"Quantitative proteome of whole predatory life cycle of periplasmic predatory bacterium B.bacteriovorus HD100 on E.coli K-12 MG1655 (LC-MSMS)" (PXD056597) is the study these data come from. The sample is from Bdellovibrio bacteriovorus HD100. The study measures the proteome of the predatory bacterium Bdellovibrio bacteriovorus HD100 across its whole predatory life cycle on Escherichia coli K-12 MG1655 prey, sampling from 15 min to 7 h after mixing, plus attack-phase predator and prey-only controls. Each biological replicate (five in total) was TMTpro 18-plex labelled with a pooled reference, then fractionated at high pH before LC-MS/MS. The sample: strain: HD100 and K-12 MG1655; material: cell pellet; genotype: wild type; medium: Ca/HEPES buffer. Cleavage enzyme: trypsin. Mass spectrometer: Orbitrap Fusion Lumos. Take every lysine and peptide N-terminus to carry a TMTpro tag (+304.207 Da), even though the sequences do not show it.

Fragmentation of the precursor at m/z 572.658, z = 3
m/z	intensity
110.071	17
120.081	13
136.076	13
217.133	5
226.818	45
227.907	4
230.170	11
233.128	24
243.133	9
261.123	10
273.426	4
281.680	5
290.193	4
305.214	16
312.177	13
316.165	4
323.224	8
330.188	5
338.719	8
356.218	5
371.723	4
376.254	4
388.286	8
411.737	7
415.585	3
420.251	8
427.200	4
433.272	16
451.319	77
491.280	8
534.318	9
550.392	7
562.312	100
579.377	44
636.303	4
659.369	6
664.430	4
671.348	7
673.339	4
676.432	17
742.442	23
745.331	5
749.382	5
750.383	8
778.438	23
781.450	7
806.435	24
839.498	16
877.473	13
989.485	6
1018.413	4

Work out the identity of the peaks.
120.081 -> imm(F), 136.076 -> imm(Y), 233.128 -> int(PY-CO), 261.123 -> int(PY), 281.680 -> y2-NH3^2+, 290.193 -> y2^2+, 305.214 -> whole tag, 316.165 -> int(PFA), 371.723 -> y3^2+, 411.737 -> y4-NH3^2+, 420.251 -> y4^2+, 433.272 -> b2, 451.319 -> y1, 534.318 -> a3, 562.312 -> b3, 579.377 -> y2, 659.369 -> b4, 742.442 -> y3, 778.438 -> a5, 806.435 -> b5, 839.498 -> y4, 877.473 -> b6

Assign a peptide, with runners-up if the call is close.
{"GAEPFAPYQK": "almost certain, 99%"}

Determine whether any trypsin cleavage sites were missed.
Count: 0.

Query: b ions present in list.
b2, b3, b4, b5 and b6.

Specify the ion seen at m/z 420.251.
m/z 420.251 is due to y4^2+, that is, the last 4 residues (PYQK), charge 2+.